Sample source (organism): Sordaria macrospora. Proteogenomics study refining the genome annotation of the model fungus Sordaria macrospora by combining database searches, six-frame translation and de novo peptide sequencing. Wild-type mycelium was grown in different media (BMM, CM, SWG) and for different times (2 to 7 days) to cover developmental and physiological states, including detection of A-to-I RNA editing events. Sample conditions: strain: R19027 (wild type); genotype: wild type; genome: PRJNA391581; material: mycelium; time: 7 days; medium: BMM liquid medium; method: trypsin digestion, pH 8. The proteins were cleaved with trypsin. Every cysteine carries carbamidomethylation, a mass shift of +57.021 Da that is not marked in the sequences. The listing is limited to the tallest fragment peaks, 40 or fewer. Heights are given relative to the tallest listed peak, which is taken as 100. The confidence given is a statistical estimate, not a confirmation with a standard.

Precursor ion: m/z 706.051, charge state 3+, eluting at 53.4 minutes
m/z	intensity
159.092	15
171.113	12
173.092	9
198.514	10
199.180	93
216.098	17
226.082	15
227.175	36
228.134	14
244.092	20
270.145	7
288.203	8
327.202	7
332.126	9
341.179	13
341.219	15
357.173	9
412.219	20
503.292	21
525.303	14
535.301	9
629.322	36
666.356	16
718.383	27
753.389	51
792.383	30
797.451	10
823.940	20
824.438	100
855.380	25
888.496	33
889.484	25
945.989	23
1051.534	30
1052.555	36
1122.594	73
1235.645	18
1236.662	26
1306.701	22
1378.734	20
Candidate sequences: {"IINEPTAAAIAYGLGANKSNK": "90%"}
Formula: C93H154N26O30; Theoretical neutral mass: 2115.1324 Da; Bonds covered: 8 of 20; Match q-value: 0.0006; Protein: non-chaperonin molecular chaperone ATPase (SMACR_04972, A0A8S8ZGD3); Measured neutral mass: 2115.131 Da; Order not shown by the fragments: P5-A8, A9-I10, G13-L14, G15-K21
Fragment annotation: y7 718.383 | y9 888.496 | y10 1051.534 | y11 1122.594 | y13 1306.701 | y17 2+ 823.940 | b2 227.175 | b3 341.219 | a2 199.180 | internal GLG 228.134 | internal PTA 270.145 | internal AAAI 327.202 | internal PTAA 341.179 | internal INE 357.173 | internal PTAAA 412.219 | internal PTAAAI 525.303